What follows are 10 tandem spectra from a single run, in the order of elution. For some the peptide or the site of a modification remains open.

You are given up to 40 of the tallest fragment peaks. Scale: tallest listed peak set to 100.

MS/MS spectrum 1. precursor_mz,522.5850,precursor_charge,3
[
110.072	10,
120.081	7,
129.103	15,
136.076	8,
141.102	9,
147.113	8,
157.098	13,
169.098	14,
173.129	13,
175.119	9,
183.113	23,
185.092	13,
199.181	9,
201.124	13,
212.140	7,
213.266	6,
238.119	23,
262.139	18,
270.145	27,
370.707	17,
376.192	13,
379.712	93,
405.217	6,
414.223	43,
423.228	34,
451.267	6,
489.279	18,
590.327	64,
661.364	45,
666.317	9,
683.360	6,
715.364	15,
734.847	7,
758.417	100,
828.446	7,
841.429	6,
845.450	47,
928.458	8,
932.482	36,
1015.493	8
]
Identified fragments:
* 110.072 = Imm-H
* 136.076 = Imm-Y
* 157.098 = a2
* 175.119 = y1
* 185.092 = b2
* 451.267 = y3
* 683.360 = y5
* 734.847 = y13(2+)
* 841.429 = y7
* 928.458 = y8
* 1015.493 = y9
Proposed peptide: PSTQHSSGTTMYLR [90%]
Calculated monoisotopic mass: 1564.7304 Da
Matched intensity: 11%
Protein match: Cubilin (cubn, A0A8M9PME6)

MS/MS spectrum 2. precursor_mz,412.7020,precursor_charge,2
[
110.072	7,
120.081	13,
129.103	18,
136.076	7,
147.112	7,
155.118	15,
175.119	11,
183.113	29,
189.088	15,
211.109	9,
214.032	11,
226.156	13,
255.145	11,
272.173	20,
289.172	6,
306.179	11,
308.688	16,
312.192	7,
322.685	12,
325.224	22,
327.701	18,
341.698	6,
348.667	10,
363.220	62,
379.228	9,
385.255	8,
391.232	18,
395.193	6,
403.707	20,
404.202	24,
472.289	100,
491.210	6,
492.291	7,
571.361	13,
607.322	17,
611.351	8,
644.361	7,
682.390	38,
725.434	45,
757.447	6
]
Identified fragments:
* 120.081 = Imm-F
* 175.119 = y1
* 189.088 = a2
* 492.291 = y4
* 607.322 = y5
Proposed peptide: DTDFLGR via the M+1 peak [40%]; SEDFLGR via the M+1 peak [30%]; TDFTSPR via the M+1 peak [5%]; anything else [25%]
Another sequence also explains some of the peaks.

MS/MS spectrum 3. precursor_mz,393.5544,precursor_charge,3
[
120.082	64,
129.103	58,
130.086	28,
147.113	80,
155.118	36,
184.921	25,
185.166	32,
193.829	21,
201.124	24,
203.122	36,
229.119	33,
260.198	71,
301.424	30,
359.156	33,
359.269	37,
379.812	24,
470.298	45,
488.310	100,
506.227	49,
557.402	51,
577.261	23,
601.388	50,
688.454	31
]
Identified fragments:
* 120.082 = Imm-F
* 129.103 = y1-18
* 130.086 = y1-17
* 147.113 = y1
* 201.124 = int. EV-28
* 229.119 = int. EV
* 260.198 = y2
* 359.156 = b3
* 359.269 = y3
* 470.298 = y4-18
* 488.310 = y4
* 506.227 = b4
* 577.261 = b5
* 601.388 = y5
Proposed peptide: DKDFAIEVIK via the M+1 peak [99%]
Calculated monoisotopic mass: 1176.6390 Da
Matched intensity: 71%
Protein match: inorganic diphosphatase (ppa2, A0A0R4IRJ2)

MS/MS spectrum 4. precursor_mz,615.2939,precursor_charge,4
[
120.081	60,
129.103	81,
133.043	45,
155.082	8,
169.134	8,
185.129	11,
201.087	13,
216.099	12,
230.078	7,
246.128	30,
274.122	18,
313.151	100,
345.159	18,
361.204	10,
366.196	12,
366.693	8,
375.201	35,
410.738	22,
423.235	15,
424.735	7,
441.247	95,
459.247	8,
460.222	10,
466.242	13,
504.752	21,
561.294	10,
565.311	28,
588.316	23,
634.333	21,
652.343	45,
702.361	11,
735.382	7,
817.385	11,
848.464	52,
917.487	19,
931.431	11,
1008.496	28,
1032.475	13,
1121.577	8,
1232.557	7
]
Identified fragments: -
Proposed peptide: unidentified

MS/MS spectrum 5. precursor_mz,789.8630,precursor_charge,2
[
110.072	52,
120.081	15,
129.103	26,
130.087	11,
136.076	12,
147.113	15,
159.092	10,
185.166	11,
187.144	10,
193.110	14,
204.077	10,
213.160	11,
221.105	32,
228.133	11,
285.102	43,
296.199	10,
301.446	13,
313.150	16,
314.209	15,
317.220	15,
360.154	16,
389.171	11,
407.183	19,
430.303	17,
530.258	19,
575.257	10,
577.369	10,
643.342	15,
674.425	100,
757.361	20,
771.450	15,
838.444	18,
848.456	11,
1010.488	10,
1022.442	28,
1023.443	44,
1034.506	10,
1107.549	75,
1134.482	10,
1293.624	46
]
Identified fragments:
* 110.072 = Imm-H
* 136.076 = Imm-Y
* 159.092 = Imm-W
* 221.105 = b2-64
* 285.102 = b2
* 407.183 = b3-64
* 757.361 = prec-64(2+)
* 838.444 = y7
* 1010.488 = y9
* 1107.549 = y10
* 1293.624 = y11
Proposed peptide: HM[Oxidation]WPGDLSNVYSR via the M+1 peak [75%]; anything else [25%]

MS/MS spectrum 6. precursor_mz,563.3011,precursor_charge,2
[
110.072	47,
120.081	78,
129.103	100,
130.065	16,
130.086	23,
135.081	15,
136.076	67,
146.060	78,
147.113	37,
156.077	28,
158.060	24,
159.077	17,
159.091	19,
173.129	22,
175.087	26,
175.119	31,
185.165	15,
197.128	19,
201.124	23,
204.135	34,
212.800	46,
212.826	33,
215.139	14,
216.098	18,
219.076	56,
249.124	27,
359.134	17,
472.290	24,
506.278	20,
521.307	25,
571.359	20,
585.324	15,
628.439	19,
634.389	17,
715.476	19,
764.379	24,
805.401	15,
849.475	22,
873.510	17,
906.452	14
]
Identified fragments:
* 120.081 = Imm-F
* 129.103 = y1-18
* 130.086 = y1-17
* 147.113 = y1
* 204.135 = y2
* 249.124 = a2
* 521.307 = y5
* 634.389 = y6
* 849.475 = y8
Proposed peptide: EFSQLGFIGK [99%]
Calculated monoisotopic mass: 1124.5866 Da
Matched intensity: 31%
Peptide ends: one end was not made by the enzyme

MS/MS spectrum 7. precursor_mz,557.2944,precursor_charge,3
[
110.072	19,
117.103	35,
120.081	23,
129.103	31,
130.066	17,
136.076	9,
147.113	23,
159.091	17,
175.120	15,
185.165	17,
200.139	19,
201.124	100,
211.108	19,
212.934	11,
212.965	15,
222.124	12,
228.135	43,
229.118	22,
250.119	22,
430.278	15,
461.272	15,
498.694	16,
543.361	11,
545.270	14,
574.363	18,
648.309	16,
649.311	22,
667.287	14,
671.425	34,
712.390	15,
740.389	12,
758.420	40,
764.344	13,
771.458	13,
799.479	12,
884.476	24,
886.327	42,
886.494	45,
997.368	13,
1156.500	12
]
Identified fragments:
* 110.072 = Imm-H
* 175.120 = y1
* 430.278 = y4
* 543.361 = y5
* 667.287 = b6-18
* 671.425 = y7
* 799.479 = y8
Proposed peptide: HSELMSVSQGAIAALR [90%]
Calculated monoisotopic mass: 1668.8617 Da
Matched intensity: 13%
Protein match: Carboxypeptidase B (cpb1, F1QJN9)
Peptide ends: one end was not made by the enzyme

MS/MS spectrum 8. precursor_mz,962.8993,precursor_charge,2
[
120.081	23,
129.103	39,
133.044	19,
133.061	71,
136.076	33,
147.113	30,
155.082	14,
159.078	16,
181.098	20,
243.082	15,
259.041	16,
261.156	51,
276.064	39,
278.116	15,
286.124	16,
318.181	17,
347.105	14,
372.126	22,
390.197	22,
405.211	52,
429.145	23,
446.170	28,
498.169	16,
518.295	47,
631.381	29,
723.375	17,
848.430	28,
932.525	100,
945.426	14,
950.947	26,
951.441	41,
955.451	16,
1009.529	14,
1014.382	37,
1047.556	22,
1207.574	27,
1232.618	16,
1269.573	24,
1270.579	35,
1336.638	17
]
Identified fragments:
* 120.081 = Imm-F
* 129.103 = y1-18
* 133.044 = Imm-C(cam)
* 147.113 = y1
* 155.082 = int. PG
* 243.082 = b2
* 261.156 = y2
* 276.064 = int. C[Carbamidomethyl]D
* 318.181 = y3
* 347.105 = int. EGC[Carbamidomethyl]
* 372.126 = b3
* 405.211 = y4
* 429.145 = b4
* 446.170 = int. VEGC[Carbamidomethyl]
* 518.295 = y5
* 631.381 = y6
* 932.525 = y9
* 1047.556 = y10
* 1207.574 = y11
* 1336.638 = y12
Proposed peptide: C[Pyro-carbamidomethyl]VEGC[Carbamidomethyl]EC[Carbamidomethyl]DPGFILSGNK [75%]; anything else [25%]

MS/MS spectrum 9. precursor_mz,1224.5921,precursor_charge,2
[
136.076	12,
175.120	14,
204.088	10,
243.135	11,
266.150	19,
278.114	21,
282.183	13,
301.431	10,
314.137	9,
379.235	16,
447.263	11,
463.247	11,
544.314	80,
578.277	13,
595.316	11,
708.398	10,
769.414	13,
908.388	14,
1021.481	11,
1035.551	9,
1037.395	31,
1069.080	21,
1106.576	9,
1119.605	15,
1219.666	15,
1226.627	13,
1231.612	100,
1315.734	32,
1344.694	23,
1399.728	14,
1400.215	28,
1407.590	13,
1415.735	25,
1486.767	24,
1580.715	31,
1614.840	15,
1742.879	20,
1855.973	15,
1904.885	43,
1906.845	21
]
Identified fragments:
* 136.076 = Imm-Y
* 243.135 = b2
* 266.150 = int. PPA
* 282.183 = int. PAL
* 379.235 = int. PPAL
* 447.263 = y4
* 544.314 = y5
* 769.414 = b8
* 1580.715 = y13
* 1904.885 = b17
Proposed peptide: ELVGVAEAVPRDETYC[Carbamidomethyl]DPPALF [60%]; anything else [40%]

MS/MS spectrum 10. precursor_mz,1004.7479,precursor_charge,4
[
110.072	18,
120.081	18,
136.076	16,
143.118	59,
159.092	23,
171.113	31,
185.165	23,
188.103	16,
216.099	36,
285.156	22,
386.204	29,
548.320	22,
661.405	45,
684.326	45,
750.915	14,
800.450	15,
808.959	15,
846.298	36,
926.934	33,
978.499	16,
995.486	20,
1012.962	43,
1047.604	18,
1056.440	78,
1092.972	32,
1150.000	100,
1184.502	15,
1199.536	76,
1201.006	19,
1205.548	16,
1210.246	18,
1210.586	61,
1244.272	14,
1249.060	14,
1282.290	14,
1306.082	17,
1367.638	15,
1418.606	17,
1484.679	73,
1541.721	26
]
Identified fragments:
* 110.072 = Imm-H
* 120.081 = Imm-F
* 136.076 = Imm-Y
* 143.118 = a2
* 159.092 = Imm-W
* 171.113 = b2
* 188.103 = int. NT-28
* 216.099 = int. NT
* 285.156 = b3
* 386.204 = b4
* 548.320 = int. PTVIH
* 661.405 = int. PTVIHI
* 684.326 = y10(2+)
* 750.915 = b14-17(2+)
* 800.450 = b15-17(2+)
* 808.959 = b15(2+)
* 926.934 = y14(2+)
* 1012.962 = y16(2+)
* 1092.972 = y17(2+)
* 1150.000 = y18(2+)
* 1199.536 = y19(2+)
* 1210.246 = y30(3+)
* 1210.586 = y30(3+) M+1
* 1249.060 = y20(2+)
* 1306.082 = y21(2+)
* 1367.638 = y10
* 1484.679 = y24(2+)
Proposed peptide: GINTPTVIHIPLFNVVNC[Carbamidomethyl]GDQLEDWRNEYTTNQR via the M+2 peak [90%]
Calculated monoisotopic mass: 4012.9490 Da
Matched intensity: 74%
Protein match: Uncharacterized protein isoform X1 (zgc:101699, A0AC58JIQ7)

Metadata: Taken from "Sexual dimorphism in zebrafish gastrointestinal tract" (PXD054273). Sample: Danio rerio. Conditions of this sample: material: gastrointestinal tract. Proteins were subjected to digestion with trypsin. Spectra from Q Exactive HF, fragmentation method HCD.